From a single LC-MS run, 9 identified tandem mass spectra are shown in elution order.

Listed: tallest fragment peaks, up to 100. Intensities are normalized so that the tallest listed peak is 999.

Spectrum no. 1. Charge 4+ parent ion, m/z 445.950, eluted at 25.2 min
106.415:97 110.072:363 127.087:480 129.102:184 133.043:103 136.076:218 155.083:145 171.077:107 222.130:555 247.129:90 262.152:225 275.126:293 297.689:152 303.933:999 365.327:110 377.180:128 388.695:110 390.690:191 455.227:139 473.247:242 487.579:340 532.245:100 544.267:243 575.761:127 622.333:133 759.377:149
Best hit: HHPVC[Carbamidomethyl]SGSC[Carbamidomethyl]HATQFR [90%]
Formula: C73H109N27O22S2
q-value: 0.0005
Annotation:
  110.07 imm H
  133.04 imm C(cam)
  247.13 a2
  275.13 b2
  532.25 y9²⁺
  575.76 y10²⁺
  622.33 y5

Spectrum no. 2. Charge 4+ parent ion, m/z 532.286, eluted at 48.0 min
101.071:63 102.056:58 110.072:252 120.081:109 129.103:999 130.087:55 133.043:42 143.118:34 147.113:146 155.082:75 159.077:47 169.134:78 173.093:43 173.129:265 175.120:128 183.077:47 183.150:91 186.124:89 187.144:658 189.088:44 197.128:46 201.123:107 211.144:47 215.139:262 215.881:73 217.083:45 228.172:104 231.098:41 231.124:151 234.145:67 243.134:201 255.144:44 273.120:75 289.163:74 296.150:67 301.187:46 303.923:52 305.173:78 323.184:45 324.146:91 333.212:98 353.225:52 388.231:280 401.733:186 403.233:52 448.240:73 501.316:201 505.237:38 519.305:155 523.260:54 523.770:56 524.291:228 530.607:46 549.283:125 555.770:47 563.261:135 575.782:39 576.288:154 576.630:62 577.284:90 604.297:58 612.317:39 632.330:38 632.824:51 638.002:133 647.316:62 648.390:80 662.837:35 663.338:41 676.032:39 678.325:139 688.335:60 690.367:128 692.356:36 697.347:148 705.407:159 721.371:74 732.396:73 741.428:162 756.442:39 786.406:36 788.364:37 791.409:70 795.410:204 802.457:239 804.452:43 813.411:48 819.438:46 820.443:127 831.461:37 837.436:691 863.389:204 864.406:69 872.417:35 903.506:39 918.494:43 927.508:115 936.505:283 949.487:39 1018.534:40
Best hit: TLGKHPVSC[Carbamidomethyl]KDTPGFIVNR [99%]
Formula: C93H152N28O27S
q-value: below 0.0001
Annotation:
  110.07 imm H
  120.08 imm F
  133.04 imm C(cam)
  175.12 y1
  187.14 a2
  197.13 b2-H2O
  215.14 b2
  289.16 y2
  323.18 int(GKH)
  388.23 y3
  401.73 y7²⁺
  501.32 y4
  519.31 b5-H2O
  530.61 y14³⁺
  612.32 b11²⁺
  638.00 y17³⁺
  648.39 y5
  662.84 b12²⁺
  663.34 b12²⁺+i
  697.35 y12²⁺
  705.41 y6
  786.41 y14-H2O²⁺
  795.41 y14²⁺
  802.46 y7
  813.41 b15²⁺
  903.51 y8
  1018.53 y9
Likely co-fragmented peptide: KVFIEDVSK (2+), giving y1 147.11, b2 228.17, y2 234.15, y3 333.21, y4 448.24, y5 577.28, y6 690.37, b6 732.40, b7 831.46, y7 837.44, b8 918.49, y8 936.51

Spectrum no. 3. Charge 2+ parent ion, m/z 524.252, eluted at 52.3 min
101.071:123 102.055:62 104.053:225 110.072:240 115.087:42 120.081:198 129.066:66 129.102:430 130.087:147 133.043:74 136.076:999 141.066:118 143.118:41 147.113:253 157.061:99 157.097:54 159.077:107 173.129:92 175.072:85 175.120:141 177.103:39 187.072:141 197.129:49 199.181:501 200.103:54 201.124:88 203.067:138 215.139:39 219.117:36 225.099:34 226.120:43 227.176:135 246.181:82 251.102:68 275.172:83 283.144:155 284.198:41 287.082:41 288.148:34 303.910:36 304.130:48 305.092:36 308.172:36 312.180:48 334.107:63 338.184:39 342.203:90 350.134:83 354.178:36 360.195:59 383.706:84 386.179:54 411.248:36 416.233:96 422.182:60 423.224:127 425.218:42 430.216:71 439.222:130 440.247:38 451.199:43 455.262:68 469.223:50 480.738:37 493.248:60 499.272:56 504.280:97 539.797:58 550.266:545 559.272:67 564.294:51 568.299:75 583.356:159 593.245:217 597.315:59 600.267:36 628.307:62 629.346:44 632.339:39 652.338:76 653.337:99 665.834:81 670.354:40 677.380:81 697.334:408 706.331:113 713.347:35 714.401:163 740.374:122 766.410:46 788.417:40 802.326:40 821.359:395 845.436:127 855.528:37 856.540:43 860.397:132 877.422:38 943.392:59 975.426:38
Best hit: SDMMSHLVK [99%]
Formula: C43H74N12O14S2
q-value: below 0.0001
Annotation:
  104.05 imm M
  110.07 imm H
  129.10 y1-H2O
  130.09 y1-NH3
  147.11 y1
  175.07 a2
  203.07 b2
  246.18 y2
  334.11 b3
  423.22 y7²⁺
  451.20 b8²⁺
  480.74 y8²⁺
  583.36 y5
  714.40 y6
  802.33 b7
  845.44 y7
Likely co-fragmented peptide: ADYFGSC[Carbamidomethyl]VK (2+), giving b2 187.07, b3 350.13, y4 493.25, y5 550.27, y6 697.33, y7 860.40, y8 975.43

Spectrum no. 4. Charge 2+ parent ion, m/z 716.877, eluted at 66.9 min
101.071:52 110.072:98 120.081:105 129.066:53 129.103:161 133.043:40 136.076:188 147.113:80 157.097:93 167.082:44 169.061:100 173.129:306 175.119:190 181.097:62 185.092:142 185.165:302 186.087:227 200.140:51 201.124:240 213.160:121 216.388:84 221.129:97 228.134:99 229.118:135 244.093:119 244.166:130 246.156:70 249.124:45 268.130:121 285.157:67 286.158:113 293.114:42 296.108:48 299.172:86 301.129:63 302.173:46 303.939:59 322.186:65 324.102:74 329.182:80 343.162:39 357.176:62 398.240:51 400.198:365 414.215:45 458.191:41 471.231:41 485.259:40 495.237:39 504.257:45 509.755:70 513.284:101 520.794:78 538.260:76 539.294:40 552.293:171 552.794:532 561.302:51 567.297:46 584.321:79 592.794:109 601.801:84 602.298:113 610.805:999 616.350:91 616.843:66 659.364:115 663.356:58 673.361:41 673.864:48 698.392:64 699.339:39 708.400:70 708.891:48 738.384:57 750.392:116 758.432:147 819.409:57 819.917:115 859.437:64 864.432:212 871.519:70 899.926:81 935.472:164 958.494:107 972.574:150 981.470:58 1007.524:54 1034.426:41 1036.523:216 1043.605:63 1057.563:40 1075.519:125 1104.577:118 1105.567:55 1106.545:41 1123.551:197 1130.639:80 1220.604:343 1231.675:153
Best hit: VIPSTANSNNLFR [90%]
Formula: C62H101N19O20
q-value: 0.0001
Annotation:
  120.08 imm F
  175.12 y1
  185.17 a2
  213.16 b2
  322.19 y2
  357.18 int(PSTA)
  509.76 y9-H2O²⁺
  601.80 y11-H2O²⁺
  602.30 y11-NH3²⁺
  610.81 y11²⁺
  663.36 y5
  750.39 y6
  864.43 y7
  935.47 y8
  981.47 b10-NH3
  1036.52 y9
  1123.55 y10
  1220.60 y11

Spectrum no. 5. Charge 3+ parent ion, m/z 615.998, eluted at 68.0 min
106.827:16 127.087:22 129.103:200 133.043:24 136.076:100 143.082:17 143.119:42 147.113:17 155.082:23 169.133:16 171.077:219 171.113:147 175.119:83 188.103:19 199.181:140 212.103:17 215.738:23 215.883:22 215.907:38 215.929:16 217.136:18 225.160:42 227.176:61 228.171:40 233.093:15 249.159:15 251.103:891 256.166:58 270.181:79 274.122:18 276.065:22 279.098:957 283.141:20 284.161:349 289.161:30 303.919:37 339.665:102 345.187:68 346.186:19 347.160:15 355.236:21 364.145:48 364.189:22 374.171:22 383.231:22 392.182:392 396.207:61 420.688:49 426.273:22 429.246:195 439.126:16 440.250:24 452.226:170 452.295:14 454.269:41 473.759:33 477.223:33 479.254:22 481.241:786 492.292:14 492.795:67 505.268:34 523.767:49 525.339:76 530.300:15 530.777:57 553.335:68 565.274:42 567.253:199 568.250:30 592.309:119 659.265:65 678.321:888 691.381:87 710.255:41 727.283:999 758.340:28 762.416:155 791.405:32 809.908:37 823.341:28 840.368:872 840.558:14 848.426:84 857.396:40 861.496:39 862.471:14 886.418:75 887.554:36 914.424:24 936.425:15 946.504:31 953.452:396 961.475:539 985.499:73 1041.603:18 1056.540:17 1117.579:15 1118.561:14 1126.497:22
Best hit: VKPPEGYDVVAVYPNAK [90%]
Formula: C86H132N20O25
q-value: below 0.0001
Annotation:
  129.10 y1-H2O
  136.08 imm Y
  147.11 y1
  228.17 b2
  429.25 y4
  592.31 y5
  691.38 y6
  762.42 y7
  809.91 y15²⁺
  985.50 b9

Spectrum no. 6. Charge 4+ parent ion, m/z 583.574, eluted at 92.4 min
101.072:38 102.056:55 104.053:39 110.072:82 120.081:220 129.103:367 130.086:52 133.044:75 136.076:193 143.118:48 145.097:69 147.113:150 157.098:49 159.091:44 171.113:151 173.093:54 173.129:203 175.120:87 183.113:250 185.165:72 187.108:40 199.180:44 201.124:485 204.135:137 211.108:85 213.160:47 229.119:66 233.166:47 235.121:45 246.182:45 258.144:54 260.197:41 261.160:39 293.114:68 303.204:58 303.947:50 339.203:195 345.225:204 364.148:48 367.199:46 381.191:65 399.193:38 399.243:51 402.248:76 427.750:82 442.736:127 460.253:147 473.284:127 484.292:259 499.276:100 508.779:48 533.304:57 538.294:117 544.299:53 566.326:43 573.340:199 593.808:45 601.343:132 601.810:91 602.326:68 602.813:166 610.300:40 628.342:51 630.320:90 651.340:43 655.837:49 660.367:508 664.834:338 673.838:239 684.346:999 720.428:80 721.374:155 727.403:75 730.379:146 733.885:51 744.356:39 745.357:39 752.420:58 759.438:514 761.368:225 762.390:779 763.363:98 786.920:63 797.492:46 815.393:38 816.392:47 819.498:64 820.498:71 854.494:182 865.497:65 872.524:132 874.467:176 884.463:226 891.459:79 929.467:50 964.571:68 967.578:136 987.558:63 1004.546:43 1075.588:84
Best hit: HPKPEVLGSAADGSLIVSLDGLR [99%]
Formula: C102H171N29O33
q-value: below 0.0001
Annotation:
  102.06 imm E
  110.07 imm H
  175.12 y1
  235.12 b2
  258.14 int(LGS)
  345.23 y3
  460.25 y4
  484.29 y9-H2O²⁺
  508.78 b10²⁺
  544.30 b11²⁺
  573.34 y5
  601.81 b12²⁺
  630.32 b13²⁺
  660.37 y6
  664.83 b14-H2O²⁺
  673.84 b14²⁺
  721.37 b15-H2O²⁺
  730.38 b15²⁺
  759.44 y7
  786.92 b16²⁺
  872.52 y8
  967.58 y9-H2O

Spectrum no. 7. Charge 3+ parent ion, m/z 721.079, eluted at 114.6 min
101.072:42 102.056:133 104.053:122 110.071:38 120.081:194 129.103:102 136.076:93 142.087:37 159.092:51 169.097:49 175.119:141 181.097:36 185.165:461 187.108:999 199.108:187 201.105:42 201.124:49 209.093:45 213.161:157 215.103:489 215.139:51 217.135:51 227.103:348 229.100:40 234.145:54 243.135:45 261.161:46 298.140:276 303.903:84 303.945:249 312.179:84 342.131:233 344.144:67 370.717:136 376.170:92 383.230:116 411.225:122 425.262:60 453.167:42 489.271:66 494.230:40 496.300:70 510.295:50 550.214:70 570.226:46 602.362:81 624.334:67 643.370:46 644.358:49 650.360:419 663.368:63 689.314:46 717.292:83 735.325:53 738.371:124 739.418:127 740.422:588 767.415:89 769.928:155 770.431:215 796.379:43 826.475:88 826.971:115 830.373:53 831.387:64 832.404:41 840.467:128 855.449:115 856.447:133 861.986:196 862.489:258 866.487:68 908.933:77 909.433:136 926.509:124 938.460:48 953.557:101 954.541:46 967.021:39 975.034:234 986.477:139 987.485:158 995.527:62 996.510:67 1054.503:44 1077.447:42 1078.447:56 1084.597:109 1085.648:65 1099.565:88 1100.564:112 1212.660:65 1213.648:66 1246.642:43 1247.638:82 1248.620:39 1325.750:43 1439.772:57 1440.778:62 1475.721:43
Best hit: VIPEAIVNLQMLTHLNLSR [99%]
Formula: C96H165N27O27S
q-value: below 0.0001
Annotation:
  101.07 imm Q
  102.06 imm E
  104.05 imm M
  110.07 imm H
  175.12 y1
  185.17 a2
  213.16 b2
  298.14 int(PEA)
  411.23 int(IPEA)
  489.27 y4
  510.30 b5
  602.36 y5
  624.33 int(PEAIVN)
  650.36 y17³⁺
  663.37 y11²⁺
  739.42 y6
  769.93 y13²⁺
  770.43 y13²⁺+i
  826.48 y14²⁺
  826.97 y14²⁺+i
  840.47 y7
  861.99 y15²⁺
  862.49 y15²⁺+i
  926.51 y16²⁺
  953.56 y8
  975.03 y17²⁺
  1084.60 y9
  1212.66 y10
  1325.75 y11
  1439.77 y12
  1440.78 y12+i
Likely co-fragmented peptide: DVEPEDPMFLMDPFAIHR (3+), giving b2 215.10, y2 312.18, b3 344.14, y3 425.26, y4 496.30, y5 643.37, y6 740.42, y7 855.45, y9 1099.57, y10 1246.64

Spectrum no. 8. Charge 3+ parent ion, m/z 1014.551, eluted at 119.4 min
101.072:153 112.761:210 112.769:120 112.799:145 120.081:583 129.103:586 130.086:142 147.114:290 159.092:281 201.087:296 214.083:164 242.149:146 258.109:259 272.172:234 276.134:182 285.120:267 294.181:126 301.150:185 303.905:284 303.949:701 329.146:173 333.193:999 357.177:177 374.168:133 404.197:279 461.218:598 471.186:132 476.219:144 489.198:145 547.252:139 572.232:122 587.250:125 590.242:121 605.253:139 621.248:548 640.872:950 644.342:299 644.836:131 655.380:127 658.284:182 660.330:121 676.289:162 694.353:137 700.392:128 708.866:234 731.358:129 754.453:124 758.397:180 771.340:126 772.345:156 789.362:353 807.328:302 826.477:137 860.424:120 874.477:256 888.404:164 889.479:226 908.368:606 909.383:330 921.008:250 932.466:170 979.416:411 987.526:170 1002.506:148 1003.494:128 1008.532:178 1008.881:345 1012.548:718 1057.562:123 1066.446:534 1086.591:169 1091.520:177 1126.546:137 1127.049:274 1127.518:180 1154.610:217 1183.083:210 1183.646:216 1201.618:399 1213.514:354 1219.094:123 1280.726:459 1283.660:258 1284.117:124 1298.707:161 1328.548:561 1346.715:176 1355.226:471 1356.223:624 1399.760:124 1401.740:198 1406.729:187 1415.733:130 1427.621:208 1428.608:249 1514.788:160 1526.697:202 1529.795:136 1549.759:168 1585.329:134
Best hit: NFDEILRVVDSLQLTGTKPVATPVDWK [90%]
Formula: C138H221N35O42
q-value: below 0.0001
Annotation:
  101.07 imm Q
  120.08 imm F
  129.10 y1-H2O
  130.09 y1-NH3
  147.11 y1
  159.09 imm W
  333.19 y2
  644.34 y5
  644.84 b11²⁺
  700.39 y13²⁺
  921.01 y17²⁺
  987.53 b8
  1008.53 p-H2O³⁺
  1008.88 p-NH3³⁺
  1012.55 y9
  1086.59 b9
  1201.62 b10
  1298.71 y12
  1346.72 b25-NH3²⁺
  1355.23 b25²⁺
  1399.76 y13
  1401.74 b12
  1529.80 b13
Likely co-fragmented peptide: EAFQEALAAAGDKLVVVDFSATWC[Carbamidomethyl]GPC[Carbamidomethyl]K (3+), giving b2 201.09, y3 404.20, y4 461.22, b4 476.22, b5 605.25, y5 621.25, y6 807.33, y8 979.42, y9 1066.45, y10 1213.51, y11 1328.55, b15 1514.79

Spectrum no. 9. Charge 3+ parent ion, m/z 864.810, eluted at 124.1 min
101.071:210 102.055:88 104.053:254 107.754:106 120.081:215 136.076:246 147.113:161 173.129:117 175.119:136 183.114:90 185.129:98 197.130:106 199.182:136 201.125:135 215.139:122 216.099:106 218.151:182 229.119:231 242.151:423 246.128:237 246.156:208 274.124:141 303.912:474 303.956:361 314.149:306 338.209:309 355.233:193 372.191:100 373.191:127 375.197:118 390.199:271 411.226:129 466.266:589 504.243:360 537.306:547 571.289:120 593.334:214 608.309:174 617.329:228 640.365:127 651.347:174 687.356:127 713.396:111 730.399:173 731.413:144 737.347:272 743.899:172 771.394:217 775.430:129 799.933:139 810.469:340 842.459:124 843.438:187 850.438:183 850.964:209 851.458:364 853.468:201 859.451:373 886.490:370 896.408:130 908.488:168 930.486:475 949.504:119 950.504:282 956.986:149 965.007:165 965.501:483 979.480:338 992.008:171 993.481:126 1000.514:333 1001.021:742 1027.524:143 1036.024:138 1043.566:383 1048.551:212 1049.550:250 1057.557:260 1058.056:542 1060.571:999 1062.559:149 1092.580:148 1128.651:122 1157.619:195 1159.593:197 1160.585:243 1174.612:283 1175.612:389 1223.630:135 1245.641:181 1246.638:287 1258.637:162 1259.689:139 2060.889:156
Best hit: GLKESPVVPLAESELLAEILEEAR [90%]
Formula: C115H194N28O39
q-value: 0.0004
Annotation:
  102.06 imm E
  175.12 y1
  246.16 y2
  375.20 y3
  411.23 b4-NH3
  504.24 y4
  617.33 y5
  713.40 y6-NH3
  730.40 y6
  775.43 b15²⁺
  810.47 b8
  843.44 y15²⁺
  859.45 y7
  930.49 y8
  1043.57 y9
  1259.69 y23-NH3²⁺

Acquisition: The sample material stems from Mus musculus. Sample conditions: genotype: wild type; health: healthy. The protein sample was treated with trypsin for digestion. Peptides were fragmented with HCD and the spectra were recorded on Q Exactive HF-X.